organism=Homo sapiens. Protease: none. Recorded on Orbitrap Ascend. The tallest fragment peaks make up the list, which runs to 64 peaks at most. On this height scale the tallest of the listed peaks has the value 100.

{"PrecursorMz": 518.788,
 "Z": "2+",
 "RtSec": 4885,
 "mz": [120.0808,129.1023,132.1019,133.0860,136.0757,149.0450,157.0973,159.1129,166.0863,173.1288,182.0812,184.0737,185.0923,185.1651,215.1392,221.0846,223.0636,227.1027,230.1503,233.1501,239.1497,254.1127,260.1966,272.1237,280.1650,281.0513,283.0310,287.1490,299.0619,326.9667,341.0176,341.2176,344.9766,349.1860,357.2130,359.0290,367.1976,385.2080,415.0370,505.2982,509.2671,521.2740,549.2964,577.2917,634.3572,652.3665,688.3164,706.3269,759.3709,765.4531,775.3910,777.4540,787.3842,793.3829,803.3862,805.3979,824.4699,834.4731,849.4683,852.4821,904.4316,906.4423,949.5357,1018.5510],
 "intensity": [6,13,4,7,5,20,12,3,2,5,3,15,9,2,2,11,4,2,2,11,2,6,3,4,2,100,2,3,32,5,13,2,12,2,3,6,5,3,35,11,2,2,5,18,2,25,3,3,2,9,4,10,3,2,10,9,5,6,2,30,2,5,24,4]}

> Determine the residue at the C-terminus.
The residue is leucine or isoleucine (L/I).

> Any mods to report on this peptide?
No, none.

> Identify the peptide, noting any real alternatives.
SPSLFGSTKL
Confidence: very high, 99%
Not ruled out: none

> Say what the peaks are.
imm F at 120.0808, y1 at 132.1019, a2 at 157.0973, b2 at 185.0923, b3-H2O at 254.1127, y2 at 260.1966, b3 at 272.1237, a4 at 357.2130, b4-H2O at 367.1976, b4 at 385.2080, y5 at 505.2982, y6-H2O at 634.3572, y6 at 652.3665, b8-H2O at 759.3709, y7 at 765.4531, y8-H2O at 834.4731, y8 at 852.4821, y9 at 949.5357